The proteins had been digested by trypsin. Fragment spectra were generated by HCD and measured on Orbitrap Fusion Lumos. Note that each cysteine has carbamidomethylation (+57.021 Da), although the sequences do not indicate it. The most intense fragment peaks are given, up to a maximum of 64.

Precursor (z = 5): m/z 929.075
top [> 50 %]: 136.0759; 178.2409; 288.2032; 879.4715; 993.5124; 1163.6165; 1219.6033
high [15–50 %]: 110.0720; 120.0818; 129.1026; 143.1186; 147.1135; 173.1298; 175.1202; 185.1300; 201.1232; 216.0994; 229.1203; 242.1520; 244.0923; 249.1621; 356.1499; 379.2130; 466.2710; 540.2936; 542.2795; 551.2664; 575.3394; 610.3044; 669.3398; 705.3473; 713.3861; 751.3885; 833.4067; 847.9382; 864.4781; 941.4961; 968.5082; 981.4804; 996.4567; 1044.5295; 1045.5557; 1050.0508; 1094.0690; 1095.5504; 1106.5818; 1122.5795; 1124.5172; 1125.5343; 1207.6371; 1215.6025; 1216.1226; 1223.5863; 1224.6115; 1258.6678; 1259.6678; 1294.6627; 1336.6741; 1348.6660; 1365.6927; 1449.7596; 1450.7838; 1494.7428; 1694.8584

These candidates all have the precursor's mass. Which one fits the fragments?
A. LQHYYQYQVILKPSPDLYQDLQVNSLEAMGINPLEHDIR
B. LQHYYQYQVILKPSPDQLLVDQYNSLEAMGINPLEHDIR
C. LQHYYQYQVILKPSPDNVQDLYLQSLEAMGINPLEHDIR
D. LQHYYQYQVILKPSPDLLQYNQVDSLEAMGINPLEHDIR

C; LQHYYQYQVILKPSPDNVQDLYLQSLEAMGINPLEHDIR. Series b and y, matched ions: 23 for A, 23 for B, 28 for C and 23 for D.

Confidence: 99%
Ion assignments:
110.0720	Imm-H
136.0759	Imm-Y
173.1298	int. SL-CO
175.1202	y1
201.1232	int. SL
216.0994	int. QS
229.1203	int. DL
242.1520	b2
244.0923	int. QD
288.2032	y2
379.2130	b3
540.2936	y4
542.2795	b4
669.3398	y5
705.3473	b5
833.4067	b6
847.9382	y15++
879.4715	y7
968.5082	y17++
993.5124	y8
996.4567	b7
1044.5295	b17++
1050.0508	y18++
1094.0690	b18++
1106.5818	y9
1124.5172	b8
1163.6165	y10
1215.6025	b20++
1219.6033	y21-NH3++
1223.5863	b9
1294.6627	y11
1336.6741	b10
1348.6660	y12-NH3
1365.6927	y12
1449.7596	b11
1494.7428	y13
1694.8584	y15
Further peaks fit a co-eluting peptide: IAAGDTLAIDLSQGLEPEEITVTDTSK (3+), giving y1 147.1135, b2 185.1300, y5 551.2664, b8 713.3861, y7 751.3885, b10 941.4961